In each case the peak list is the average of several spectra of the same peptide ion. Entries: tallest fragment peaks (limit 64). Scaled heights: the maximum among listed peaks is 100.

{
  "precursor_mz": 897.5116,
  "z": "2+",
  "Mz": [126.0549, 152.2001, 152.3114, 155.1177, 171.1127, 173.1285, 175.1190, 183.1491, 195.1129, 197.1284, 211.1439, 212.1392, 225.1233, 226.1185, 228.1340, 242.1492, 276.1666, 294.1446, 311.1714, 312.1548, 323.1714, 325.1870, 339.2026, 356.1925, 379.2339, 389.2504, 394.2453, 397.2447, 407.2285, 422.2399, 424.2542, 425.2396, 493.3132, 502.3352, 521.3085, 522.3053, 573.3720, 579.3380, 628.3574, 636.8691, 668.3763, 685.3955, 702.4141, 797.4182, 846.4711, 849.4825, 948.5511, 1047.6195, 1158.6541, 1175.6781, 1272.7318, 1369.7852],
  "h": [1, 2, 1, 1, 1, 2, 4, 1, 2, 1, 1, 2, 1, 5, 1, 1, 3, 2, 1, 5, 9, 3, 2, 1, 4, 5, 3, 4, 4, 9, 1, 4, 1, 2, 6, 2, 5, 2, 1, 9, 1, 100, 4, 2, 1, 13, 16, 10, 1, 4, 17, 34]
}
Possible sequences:
1. Q[Gln->pyro-Glu]LSLPPQVVFEAILTR: secure
PTMs: cyclisation to pyroglutamate on Q1
Intensity explained: 92%
Cleavages seen: 14 of 15
Source protein: Nitrogen regulatory protein (ptsN, P69829)
Location: 42-57
Organism: Escherichia coli
Fragment assignments:
y12^2: 685.40
y12: 1369.79
y11: 1272.73
y8: 948.55
y7: 849.48
y9: 1047.62
y11^2: 636.87
int. PPQV: 422.24
int. PPQ: 323.17
int. PPQVV: 521.31
y3: 389.25
b3: 312.15
y5: 573.37
int. PQ: 226.12
a4: 397.24
b4-18: 407.23
b4: 425.24
y6: 702.41
y10: 1175.68
y1: 175.12
y2: 276.17
int. PQV: 325.19
b3-18: 294.14
y4: 502.34
int. PP: 195.11
int. PPQVV isotope: 522.31
y10-18^2: 579.34
b8: 846.47
a2: 197.13
y10-17: 1158.65
int. PQVV: 424.25
int. LP-28: 183.15
b2: 225.12
int. PPQVVF: 668.38
int. QV: 228.13
int. LP: 211.14
y11-17^2: 628.36

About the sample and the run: Sample from Escherichia coli. Fragmentation by HCD.